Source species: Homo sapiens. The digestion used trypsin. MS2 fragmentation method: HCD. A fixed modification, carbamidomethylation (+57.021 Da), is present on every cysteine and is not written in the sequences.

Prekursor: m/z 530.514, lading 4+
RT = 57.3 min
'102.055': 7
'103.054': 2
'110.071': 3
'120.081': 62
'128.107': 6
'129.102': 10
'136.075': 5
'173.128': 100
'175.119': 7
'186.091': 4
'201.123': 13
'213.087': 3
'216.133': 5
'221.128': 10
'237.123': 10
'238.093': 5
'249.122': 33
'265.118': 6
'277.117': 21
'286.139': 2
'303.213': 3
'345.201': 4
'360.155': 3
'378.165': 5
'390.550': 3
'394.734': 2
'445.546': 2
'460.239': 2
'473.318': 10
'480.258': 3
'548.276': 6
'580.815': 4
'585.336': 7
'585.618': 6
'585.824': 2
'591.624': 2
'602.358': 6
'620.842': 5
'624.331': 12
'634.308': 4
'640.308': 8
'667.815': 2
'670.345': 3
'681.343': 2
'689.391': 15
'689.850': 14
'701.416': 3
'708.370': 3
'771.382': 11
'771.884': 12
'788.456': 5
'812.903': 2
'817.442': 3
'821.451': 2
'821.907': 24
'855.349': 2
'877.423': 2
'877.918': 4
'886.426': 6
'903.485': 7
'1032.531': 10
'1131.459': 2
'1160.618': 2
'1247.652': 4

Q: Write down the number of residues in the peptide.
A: Residues: 18.

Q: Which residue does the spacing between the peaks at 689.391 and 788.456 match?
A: Peak-to-peak difference 99.065; matches valine (V), residue mass 99.068.

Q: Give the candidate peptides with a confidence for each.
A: SIFETYMSKEDVSEGLKR
How sure: 0.99

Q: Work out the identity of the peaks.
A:
* 175.119 = y1
* 303.213 = y2
* 473.318 = y4
* 602.358 = y5
* 689.391 = y6
* 345.201 = y6²⁺
* 788.456 = y7
* 394.734 = y7²⁺
* 903.485 = y8
* 1032.531 = y9
* 1160.618 = y10
* 580.815 = y10²⁺
* 1247.652 = y11
* 624.331 = y11²⁺
* 689.850 = y12²⁺
* 460.239 = y12³⁺
* 771.382 = y13²⁺
* 821.907 = y14²⁺
* 548.276 = y14³⁺
* 886.426 = y15²⁺
* 640.308 = y16³⁺
* 201.123 = b2
* 585.336 = y5-NH3
* 681.343 = y12-NH3²⁺
* 812.903 = y14-H2O²⁺
* 877.423 = y15-H2O²⁺
* 877.918 = y15-NH3²⁺
* 173.128 = a2
* 216.133 = SK internal
* 237.123 = TY-CO internal
* 249.122 = FE-CO internal
* 265.118 = TY internal
* 277.117 = FE internal
* 360.155 = FET-H2O internal
* 378.165 = FET internal
* 102.055 = Imm-E
* 120.081 = Imm-F
* 136.075 = Imm-Y
* 771.884 = y13²⁺ isotope

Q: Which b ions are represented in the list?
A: b2.

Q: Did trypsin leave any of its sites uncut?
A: 2 missed: after K9 and K17.

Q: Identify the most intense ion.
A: The ion observed at m/z 173.128 is a2. It represents the first 2 residues (SI), charge 1+, minus CO.

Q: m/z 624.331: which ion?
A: mz=624.331; ion=y11²⁺; description=the last 11 residues (SKEDVSEGLKR), charge 2+